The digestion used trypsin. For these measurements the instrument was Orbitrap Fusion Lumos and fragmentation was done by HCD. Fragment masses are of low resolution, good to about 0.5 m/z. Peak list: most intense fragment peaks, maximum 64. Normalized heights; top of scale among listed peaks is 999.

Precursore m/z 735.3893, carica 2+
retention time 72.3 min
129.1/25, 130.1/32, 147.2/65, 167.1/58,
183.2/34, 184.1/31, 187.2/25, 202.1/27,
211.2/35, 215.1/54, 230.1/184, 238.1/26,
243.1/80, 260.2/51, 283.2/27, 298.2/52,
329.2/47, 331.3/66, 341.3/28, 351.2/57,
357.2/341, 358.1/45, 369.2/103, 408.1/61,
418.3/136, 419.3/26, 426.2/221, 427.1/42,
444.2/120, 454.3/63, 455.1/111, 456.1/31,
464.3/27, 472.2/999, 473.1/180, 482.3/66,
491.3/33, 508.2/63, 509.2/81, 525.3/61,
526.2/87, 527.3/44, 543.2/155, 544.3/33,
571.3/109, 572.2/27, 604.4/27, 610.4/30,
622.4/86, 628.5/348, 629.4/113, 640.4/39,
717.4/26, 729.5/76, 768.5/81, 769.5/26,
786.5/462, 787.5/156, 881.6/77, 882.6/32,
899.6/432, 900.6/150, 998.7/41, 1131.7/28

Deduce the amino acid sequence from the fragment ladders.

The 2+ precursor ion, m/z 735.3893, has neutral mass 1468.764 Da.

y series, C-terminal end first, starting from the mass of water plus a proton (19.018):
y1 147.2: +128.2 = K/Q
y2 260.2: +113.0 = L/I
y3 331.3: +71.1 = A
y4 418.3: +87.0 = S
y6 628.5: +210.2 = tentatively L/I + P, order unknown
y7 729.5: +101.0 = T
y8 786.5: +57.0 = G
y9 899.6: +113.1 = L/I
y10 998.7: +99.1 = V
Remainder from the last y ion to MH+: 471.1 = a gap, left open

Start at 1.007 (a proton) and follow the b series from the N-terminus:
b2 243.1: +242.1 = tentatively E + L/I, or K/Q + N, order unknown
b3 357.2: +114.1 = N
b4 472.2: +115.0 = D
b5 571.3: +99.1 = V

Combined: (242.1 Da)NDVLGT(210.2 Da)SAL(K/Q). These steps give only the mass of each gap. Each L may be isoleucine.

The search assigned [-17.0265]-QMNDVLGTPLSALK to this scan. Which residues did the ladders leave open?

242.1 = [-17.0265]-QM (calculated 242.073)
210.2 = PL (calculated 210.137)
The whole peptide comes to 1468.760 Da, against 1468.764 measured.

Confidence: very high
What each peak is: 472.2 (b4), 786.5 (y8), 899.6 (y9), 628.5 (y6), 357.2 (b3), 473.1 (b4 13C), 787.5 (y8 13C), 543.2 (a5), 900.6 (y9 13C), 418.3 (y4), 444.2 (a4), 629.4 (y6 13C), 455.1 (b4-NH3), 571.3 (b5), 768.5 (y8-H2O), 243.1 (b2), 881.6 (y9-H2O), 729.5 (y7), 331.3 (y3), 147.2 (y1), 454.3 (b4-H2O), 215.1 (a2), 260.2 (y2), 329.2 (a3), 358.1 (b3 13C), 998.7 (y10), 130.1 (y1-NH3), 456.1 (b4-NH3 13C), 610.4 (y6-H2O), 572.2 (b5 13C), 419.3 (y4 13C), 129.1 (y1-H2O)